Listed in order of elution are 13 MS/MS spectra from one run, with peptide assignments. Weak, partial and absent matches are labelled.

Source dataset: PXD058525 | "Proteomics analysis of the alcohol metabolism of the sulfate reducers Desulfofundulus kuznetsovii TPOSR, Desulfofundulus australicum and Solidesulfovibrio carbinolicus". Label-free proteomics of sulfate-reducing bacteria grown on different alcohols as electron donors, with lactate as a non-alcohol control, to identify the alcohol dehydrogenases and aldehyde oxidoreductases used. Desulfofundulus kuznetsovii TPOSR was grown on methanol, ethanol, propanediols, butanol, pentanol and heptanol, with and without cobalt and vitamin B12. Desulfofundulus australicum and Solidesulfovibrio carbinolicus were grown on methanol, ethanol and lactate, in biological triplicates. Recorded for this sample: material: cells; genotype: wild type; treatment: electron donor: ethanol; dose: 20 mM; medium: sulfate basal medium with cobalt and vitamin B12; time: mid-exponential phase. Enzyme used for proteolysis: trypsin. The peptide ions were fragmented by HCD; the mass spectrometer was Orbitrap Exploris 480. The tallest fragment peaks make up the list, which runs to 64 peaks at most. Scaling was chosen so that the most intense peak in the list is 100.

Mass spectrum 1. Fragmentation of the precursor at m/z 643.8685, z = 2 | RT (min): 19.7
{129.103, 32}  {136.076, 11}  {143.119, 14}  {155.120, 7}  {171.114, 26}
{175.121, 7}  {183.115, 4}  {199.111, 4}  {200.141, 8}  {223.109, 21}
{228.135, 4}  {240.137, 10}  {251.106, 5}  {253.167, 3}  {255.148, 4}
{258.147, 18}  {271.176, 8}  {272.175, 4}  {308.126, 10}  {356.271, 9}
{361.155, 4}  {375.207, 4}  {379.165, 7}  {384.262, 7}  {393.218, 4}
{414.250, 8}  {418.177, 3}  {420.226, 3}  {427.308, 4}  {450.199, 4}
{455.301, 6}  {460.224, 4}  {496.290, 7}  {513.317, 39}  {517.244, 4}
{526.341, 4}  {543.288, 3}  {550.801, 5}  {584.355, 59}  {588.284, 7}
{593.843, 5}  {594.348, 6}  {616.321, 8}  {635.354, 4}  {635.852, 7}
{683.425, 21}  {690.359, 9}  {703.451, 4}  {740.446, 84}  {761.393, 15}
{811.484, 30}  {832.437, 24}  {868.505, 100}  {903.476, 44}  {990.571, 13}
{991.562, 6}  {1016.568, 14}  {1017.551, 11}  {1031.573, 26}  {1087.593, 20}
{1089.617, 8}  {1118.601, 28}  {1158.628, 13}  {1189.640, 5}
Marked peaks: y1 +R at 175.121, y2 +P at 272.175, y4 +AA at 414.250, y5 +E at 543.288, y6 +F at 690.359, y7 +A at 761.393, y8 +A at 832.437, y9 +A at 903.476, y10 +I at 1016.568, y11 +A at 1087.593, y12 +A at 1158.628, b2 +KA at 200.141, b3 +A at 271.176, b4 +I at 384.262, b5 +A at 455.301, b6 +A at 526.341, y2-NH3 at 255.148, b2-NH3 at 183.115, b3-H2O at 253.167, a4 at 356.271, a5 at 427.308, precursor-NH3^2 at 635.354, int. AAP at 240.137
Top hit: KAAIAAAFEAAPR
Assignment confidence: very strong
Probably co-isolated: VASYGAGVAPGALR (2+), giving b2 at 171.114, b3 at 258.147, y5 at 513.317, y6 at 584.355, y7 at 683.425, y8 at 740.446, y9 at 811.484, y10 at 868.505, y11 at 1031.573, y12 at 1118.601, y13 at 1189.640

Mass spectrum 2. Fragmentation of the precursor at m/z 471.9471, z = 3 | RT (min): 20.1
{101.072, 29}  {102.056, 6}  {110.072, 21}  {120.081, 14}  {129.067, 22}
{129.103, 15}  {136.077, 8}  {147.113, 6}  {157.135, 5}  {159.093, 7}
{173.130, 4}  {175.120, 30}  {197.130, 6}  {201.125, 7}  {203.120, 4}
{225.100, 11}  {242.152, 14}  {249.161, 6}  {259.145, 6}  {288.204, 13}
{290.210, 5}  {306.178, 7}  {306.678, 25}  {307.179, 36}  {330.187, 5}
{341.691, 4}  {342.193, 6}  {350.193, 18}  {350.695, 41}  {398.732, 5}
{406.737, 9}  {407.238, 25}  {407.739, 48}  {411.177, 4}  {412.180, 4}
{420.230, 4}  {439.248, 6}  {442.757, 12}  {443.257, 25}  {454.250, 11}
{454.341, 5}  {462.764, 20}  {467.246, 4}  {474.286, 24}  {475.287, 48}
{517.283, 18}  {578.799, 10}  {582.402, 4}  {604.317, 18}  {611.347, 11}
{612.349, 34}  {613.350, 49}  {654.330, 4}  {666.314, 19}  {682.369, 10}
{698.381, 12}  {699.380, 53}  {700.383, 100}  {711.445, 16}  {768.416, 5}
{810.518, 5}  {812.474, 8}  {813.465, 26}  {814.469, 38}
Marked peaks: y1 +K at 147.113, y4 +MAA at 420.230, y5 +P at 517.283, y5^2 at 259.145, y6 +S at 604.317, b4 at 454.341, b6 +AG at 582.402, b7 +E at 711.445, b8 +V at 810.518, y1-H2O at 129.103, y2-NH3 at 201.125, imm(E) at 102.056
Top hit: KLVIAGEVSPMAAK
Assignment confidence: strong

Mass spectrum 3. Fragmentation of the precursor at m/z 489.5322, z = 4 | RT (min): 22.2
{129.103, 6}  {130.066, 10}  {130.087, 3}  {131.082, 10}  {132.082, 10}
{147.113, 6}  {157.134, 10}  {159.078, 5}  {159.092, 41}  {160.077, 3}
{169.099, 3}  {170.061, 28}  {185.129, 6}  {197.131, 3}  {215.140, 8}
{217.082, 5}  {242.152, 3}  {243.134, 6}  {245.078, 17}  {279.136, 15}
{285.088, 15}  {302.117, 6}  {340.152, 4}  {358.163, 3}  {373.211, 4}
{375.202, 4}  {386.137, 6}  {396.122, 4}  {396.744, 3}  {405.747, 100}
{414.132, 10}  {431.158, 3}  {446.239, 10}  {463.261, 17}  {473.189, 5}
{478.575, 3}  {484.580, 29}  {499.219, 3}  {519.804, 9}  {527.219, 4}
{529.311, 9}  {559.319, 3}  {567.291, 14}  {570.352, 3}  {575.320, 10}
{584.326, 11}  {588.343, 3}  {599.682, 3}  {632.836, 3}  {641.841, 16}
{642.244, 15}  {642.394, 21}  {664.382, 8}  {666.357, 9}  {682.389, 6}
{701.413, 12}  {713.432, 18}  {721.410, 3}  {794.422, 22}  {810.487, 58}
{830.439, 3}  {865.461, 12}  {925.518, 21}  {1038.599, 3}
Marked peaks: y3 +AER at 375.202, y4 +A at 446.239, y5 +L at 559.319, y8 +GDV at 830.439, y12^2 at 664.382, y13^2 +N at 721.410, y16^3 +LEL at 599.682, b2 +SA at 159.078, y17-H2O^2 at 925.518, a2 at 131.082
Top hit: SALELNKIQKGDVLAAER
Assignment confidence: strong
Probably co-isolated: WDEIDPAIRPEK (3+), giving y1 at 147.113, b2 at 302.117, y3 at 373.211, b3 at 431.158, y4 at 529.311, y5 at 642.394, y6 at 713.432, y7 at 810.487, y9 at 1038.599

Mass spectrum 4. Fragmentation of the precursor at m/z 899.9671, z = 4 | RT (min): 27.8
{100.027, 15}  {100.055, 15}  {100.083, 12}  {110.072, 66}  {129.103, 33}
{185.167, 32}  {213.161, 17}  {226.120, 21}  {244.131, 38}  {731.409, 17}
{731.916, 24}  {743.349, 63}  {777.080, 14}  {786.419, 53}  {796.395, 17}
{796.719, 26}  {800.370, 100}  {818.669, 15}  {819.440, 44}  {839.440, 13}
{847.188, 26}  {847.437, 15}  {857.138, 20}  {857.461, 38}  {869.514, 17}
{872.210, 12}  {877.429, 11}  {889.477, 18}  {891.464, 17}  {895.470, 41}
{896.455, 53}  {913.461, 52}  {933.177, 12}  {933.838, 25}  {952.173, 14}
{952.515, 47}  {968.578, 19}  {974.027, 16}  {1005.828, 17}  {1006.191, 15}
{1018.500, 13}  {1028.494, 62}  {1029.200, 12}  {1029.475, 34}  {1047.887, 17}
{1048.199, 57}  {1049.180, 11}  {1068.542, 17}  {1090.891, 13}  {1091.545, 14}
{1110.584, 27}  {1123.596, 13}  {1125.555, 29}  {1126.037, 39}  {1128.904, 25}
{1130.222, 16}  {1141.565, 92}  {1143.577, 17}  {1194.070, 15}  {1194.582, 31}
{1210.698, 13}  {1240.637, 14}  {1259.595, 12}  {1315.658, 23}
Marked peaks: y9 at 743.349, y10 +G at 800.370, y11 +L at 913.461, y12 +D at 1028.494, y13 +I at 1141.565, y14 +V at 1240.637, y23^2 at 1068.542, y24^2 +N at 1125.555, y25^2 +H at 1194.070, y25^3 at 796.395, y35^3 at 1128.904, b2 +LV at 213.161, b9 at 869.514, b10 +V at 968.578, b12 +IE at 1210.698, b14^2 +HN at 731.409, b16^2 +TD at 839.440, b19^2 +VVA at 974.027, b22^2 +ASD at 1110.584, b23^3 +H at 786.419, b24^3 +V at 819.440, b25^3 +I at 857.138, b26^3 +D at 895.470, b27^3 +L at 933.177, b28^3 +G at 952.173, a2 at 185.167, int. DK at 244.131, imm(H) at 110.072, b14^2 M+1 at 731.916, y25^2 M+1 at 1194.582
Top hit: LVDKGASVVVIEHNTDVVAASDHVIDLGPGGGEGGGR
Assignment confidence: strong

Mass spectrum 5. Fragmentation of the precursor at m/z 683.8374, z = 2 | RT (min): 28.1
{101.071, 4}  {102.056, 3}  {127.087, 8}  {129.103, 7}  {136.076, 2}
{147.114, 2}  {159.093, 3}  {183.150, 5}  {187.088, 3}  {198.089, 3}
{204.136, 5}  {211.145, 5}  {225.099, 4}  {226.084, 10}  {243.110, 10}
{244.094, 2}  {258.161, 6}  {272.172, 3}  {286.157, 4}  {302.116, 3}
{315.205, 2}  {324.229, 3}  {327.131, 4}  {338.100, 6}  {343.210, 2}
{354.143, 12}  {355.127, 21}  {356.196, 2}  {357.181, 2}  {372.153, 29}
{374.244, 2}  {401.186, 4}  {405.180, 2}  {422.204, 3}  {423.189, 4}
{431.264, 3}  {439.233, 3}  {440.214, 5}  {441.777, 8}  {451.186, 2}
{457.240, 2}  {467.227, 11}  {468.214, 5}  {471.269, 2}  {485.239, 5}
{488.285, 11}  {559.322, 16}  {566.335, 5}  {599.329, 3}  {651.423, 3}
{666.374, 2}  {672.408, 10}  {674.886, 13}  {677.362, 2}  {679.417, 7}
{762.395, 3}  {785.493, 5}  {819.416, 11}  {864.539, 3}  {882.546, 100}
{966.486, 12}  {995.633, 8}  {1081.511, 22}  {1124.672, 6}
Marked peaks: y2 +PR at 272.172, y3 +A at 343.210, y4 +Q at 471.269, y5 +Q at 599.329, y6 +Y at 762.395, y7 +G at 819.416, y8 +F at 966.486, y9 +D at 1081.511, b2 +VW at 286.157, b3 +D at 401.186, a2 at 258.161, imm(Q) at 101.071, imm(Y) at 136.076, imm(W) at 159.093
Top hit: VWDFGYQQAPR
Assignment confidence: very strong
Probably co-isolated: QNEIPLIAGGGIGK (2+), giving y1 at 147.114, y2 at 204.136, b2 at 243.110, b3 at 372.153, y4 at 374.244, y5 at 431.264, b4 at 485.239, y6 at 488.285, y7 at 559.322, y8 at 672.408, y9 at 785.493, y10 at 882.546, y11 at 995.633, y12 at 1124.672

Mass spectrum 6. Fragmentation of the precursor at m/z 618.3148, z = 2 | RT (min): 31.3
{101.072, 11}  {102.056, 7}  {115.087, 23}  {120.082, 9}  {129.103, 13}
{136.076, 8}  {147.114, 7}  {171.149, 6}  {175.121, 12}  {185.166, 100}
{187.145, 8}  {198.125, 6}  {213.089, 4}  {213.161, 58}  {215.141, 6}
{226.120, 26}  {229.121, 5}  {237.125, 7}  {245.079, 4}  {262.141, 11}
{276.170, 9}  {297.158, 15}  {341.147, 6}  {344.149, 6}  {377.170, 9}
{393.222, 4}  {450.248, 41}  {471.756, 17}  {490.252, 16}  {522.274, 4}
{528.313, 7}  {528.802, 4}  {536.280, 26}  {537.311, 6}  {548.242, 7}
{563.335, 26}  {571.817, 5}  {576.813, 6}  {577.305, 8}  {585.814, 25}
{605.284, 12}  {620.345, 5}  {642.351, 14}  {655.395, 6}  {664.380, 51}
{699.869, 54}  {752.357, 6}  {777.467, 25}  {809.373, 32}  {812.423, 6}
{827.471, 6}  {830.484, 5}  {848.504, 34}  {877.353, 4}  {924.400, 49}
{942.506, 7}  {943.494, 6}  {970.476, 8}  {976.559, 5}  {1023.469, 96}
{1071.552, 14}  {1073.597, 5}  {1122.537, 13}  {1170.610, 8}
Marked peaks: y1 +K at 147.114, y2 +D at 262.141, y3 +D at 377.170, y4 +L at 490.252, y5 +D at 605.284, y6 +F at 752.357, y7 +G at 809.373, y8 +D at 924.400, y9 +V at 1023.469, y10 +V at 1122.537, b2 +IV at 213.161, y1-H2O at 129.103, a2 at 185.166, int. DLD at 344.149, imm(F) at 120.082
Top hit: IVVDGFDLDDK
Assignment confidence: very strong
Probably co-isolated: RKELQTADEVLDPQALTIGFAR (4+), giving y1 at 175.121, y4 at 450.248, y5 at 563.335, b5 at 655.395, y6 at 664.380, y7 at 777.467, y8 at 848.504, b8 at 942.506, y9 at 976.559, b9 at 1071.552

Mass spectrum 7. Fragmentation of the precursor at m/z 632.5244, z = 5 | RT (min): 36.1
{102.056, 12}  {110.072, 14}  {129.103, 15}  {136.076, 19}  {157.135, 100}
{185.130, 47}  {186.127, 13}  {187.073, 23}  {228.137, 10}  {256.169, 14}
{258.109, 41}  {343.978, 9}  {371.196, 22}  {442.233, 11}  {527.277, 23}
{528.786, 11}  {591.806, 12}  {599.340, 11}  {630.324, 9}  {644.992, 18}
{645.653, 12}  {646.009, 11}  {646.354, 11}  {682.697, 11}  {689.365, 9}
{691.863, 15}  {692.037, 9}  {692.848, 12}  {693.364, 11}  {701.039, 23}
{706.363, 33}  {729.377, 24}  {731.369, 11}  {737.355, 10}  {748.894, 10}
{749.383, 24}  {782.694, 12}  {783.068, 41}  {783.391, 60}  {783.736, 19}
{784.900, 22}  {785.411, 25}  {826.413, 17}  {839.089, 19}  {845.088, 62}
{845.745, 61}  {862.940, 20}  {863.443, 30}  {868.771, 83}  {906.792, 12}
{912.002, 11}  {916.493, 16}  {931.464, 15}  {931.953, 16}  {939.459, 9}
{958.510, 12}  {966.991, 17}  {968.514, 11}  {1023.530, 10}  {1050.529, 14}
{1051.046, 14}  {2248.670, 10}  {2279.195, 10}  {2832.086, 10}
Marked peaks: y5 at 689.365, y8 +GAV at 916.493, y9^2 +H at 527.277, y10^2 +E at 591.806, y12^2 +TV at 691.863, y15^2 +QVD at 862.940, y16^2 +H at 931.464, y17^2 +A at 966.991, y17^3 at 644.992, y18^2 +L at 1023.530, y18^3 at 682.697, y19^3 +A at 706.363, y20^3 +E at 749.383, y21^3 +T at 783.068, y23^3 +GE at 845.088, y24^3 +A at 868.771, b2 +AI at 185.130, b3 +A at 256.169, b4 +D at 371.196, b5 +A at 442.233, b19^2 at 939.459, y19-NH3^2 at 1050.529, a2 at 157.135, int. AD at 187.073, int. QV at 228.137, int. EQ at 258.109, imm(E) at 102.056, imm(H) at 110.072, y15^2 M+1 at 863.443
Top hit: AIADALAGETEALAHQVDTVEHGAVEQKER
Assignment confidence: very strong

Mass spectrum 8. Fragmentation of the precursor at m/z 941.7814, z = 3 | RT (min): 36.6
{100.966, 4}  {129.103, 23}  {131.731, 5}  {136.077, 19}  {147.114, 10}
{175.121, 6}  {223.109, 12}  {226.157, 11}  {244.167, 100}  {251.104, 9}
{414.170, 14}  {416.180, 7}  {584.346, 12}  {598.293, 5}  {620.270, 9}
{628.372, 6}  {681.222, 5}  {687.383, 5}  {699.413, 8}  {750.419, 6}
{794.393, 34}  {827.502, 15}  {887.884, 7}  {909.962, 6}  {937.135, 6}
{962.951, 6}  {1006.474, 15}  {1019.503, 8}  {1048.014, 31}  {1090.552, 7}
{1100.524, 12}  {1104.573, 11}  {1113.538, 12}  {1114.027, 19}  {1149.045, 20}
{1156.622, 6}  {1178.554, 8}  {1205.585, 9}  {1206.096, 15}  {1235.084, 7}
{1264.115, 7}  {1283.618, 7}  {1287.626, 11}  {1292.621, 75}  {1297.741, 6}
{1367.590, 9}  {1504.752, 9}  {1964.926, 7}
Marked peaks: y1 +R at 175.121, y6 at 794.393, y8 +PD at 1006.474, y16^2 at 962.951, y17^2 +L at 1019.503, y18^2 +G at 1048.014, y19^2 +M at 1113.538, y20^2 +A at 1149.045, y21^2 +L at 1205.585, b2 +SY at 251.104, b3 +Y at 414.170, b5 +LA at 598.293, b22-NH3^2 at 1235.084, a2 at 223.109, imm(Y) at 136.077, y21^2 M+1 at 1206.096
Top hit: SYYLAMGLTREPFSNSPDPDMLYR
Assignment confidence: strong

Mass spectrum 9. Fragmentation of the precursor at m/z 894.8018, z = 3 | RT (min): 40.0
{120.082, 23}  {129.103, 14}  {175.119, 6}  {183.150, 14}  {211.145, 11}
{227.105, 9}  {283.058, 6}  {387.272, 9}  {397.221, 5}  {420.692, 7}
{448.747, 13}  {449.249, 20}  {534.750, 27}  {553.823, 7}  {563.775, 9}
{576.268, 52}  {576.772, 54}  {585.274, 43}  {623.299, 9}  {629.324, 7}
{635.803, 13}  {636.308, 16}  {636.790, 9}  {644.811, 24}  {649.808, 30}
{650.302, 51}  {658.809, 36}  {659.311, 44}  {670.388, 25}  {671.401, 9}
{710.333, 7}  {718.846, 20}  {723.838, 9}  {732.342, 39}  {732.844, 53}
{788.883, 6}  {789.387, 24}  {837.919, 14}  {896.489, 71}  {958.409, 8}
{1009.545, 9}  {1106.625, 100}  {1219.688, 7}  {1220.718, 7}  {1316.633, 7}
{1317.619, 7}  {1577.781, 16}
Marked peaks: y1 +R at 175.119, y3 +VL at 387.272, y6 +PAD at 670.388, y8 +PE at 896.489, y8^2 at 448.747, y10 +PL at 1106.625, y10^2 at 553.823, b7^2 at 420.692, b9^2 +ID at 534.750, b10^2 +T at 585.274, b11^2 +F at 658.809, b12^2 +F at 732.342, b13^2 +L at 788.883, b10-H2O^2 at 576.268, b11-H2O^2 at 649.808, b11-NH3^2 at 650.302, b12-NH3^2 at 723.838, int. LP-CO at 183.150, int. LP at 211.145, int. PE at 227.105, imm(F) at 120.082, b10-H2O^2 M+1 at 576.772, b11^2 M+1 at 659.311, b12^2 M+1 at 732.844
Top hit: RPNGYHDIDTFFLPLPEPADVLR
Assignment confidence: strong

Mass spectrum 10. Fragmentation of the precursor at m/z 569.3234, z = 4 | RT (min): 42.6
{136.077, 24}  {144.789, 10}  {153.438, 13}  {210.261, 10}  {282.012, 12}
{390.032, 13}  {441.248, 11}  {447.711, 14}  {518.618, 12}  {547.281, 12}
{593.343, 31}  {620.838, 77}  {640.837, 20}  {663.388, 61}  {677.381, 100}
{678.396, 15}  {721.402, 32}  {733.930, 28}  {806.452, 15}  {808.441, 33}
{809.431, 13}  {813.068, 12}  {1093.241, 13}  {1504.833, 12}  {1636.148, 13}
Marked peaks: y5 at 593.343, y7 +GA at 721.402, y8 +S at 808.441, b11^2 at 620.838, b12^2 +L at 677.381, b13^2 +L at 733.930
Top hit: RLSLRDAELEGLLSGASALFR
Assignment confidence: strong

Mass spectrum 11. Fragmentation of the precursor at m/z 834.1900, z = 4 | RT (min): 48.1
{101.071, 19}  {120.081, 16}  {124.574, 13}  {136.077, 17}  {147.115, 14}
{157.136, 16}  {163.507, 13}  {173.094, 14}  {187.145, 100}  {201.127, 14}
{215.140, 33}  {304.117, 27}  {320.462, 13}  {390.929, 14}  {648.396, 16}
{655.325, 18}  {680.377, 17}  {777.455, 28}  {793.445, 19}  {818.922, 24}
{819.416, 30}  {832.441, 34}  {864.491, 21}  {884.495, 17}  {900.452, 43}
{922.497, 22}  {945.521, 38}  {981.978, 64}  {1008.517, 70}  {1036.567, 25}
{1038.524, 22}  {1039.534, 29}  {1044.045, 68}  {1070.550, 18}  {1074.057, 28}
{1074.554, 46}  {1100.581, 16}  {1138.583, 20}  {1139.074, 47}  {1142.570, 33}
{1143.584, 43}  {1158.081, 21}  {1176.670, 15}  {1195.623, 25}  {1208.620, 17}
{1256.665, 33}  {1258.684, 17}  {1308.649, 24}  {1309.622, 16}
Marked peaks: y8 at 884.495, y10 +GE at 1070.550, y12 +TH at 1308.649, y15^2 +SQI at 818.922, y16^2 +Y at 900.452, y17^2 +Y at 981.978, y18^2 +I at 1038.524, y19^2 +A at 1074.057, y20^2 +E at 1138.583, b8 at 832.441, b9 +L at 945.521, b12 +IEA at 1258.684, imm(Q) at 101.071, imm(F) at 120.081, imm(Y) at 136.077, y15^2 M+1 at 819.416, y19^2 M+1 at 1074.554
Top hit: NKNISFGALIEAIYYSQITHGEPDAALLER
Assignment confidence: strong

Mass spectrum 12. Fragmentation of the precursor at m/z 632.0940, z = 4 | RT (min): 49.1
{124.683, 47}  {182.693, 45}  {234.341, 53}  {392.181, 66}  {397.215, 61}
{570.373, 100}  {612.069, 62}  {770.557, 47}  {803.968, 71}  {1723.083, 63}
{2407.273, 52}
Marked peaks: y5 at 570.373, y14^2 at 803.968, b3 +LYD at 392.181
Top hit: LYDMPALDPDEVLEQILPVAKR
Assignment confidence: weak

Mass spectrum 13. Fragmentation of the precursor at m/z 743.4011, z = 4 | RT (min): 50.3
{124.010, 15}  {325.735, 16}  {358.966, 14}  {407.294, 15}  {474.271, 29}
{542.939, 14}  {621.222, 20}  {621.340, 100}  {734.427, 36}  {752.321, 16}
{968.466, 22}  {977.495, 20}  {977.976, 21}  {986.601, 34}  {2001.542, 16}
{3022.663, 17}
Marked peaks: y4 at 474.271, y5 +F at 621.340, y6 +L at 734.427, b17^2 at 977.495, b17-H2O^2 at 968.466
Top hit: LGDVLFDYSKNRVTDETLGLLFDLAR
Assignment confidence: weak